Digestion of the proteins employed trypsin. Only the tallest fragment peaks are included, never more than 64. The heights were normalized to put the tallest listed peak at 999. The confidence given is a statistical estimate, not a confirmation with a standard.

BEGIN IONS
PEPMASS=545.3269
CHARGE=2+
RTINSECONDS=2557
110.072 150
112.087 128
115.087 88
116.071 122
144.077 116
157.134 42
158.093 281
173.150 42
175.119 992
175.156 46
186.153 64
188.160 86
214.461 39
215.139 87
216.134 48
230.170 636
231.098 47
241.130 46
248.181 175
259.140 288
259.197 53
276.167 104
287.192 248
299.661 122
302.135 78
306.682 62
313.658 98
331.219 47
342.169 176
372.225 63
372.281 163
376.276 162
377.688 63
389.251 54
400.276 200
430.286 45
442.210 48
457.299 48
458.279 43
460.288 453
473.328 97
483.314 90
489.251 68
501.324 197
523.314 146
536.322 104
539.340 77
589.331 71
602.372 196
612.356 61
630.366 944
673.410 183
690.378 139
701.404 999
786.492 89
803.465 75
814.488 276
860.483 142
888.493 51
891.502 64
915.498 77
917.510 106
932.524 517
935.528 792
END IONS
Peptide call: (tmt)-GLTEALTR (confidence 99%)
Modified residues: a TMT 6/10/11-plex tag on the N-terminus
Formula: C44[13C]4H85N12[15N]O15
Calculated mass: 1088.6393 Da
Precursor error: -0.0 ppm
Share of listed intensity explained: 65%
Stretches of unproven order: none
Explained peaks: 112.087 (imm. R-NH3) | 158.093 (y1-NH3) | 175.119 (y1) | 215.139 (int. LT) | 230.170 (cleaved tag) | 231.098 (int. TE) | 259.140 (y2-NH3) | 259.197 (a1) | 276.167 (y2) | 287.192 (b1) | 302.135 (int. TEA) | 372.225 (y3-NH3) | 372.281 (a2) | 389.251 (y3) | 400.276 (b2) | 460.288 (y4) | 473.328 (a3) | 483.314 (b3-H2O) | 501.324 (b3) | 536.322 (prec-H2O^2) | 589.331 (y5) | 602.372 (a4) | 612.356 (b4-H2O) | 630.366 (b4) | 673.410 (a5) | 690.378 (y6) | 701.404 (b5) | 786.492 (a6) | 803.465 (y7) | 814.488 (b6)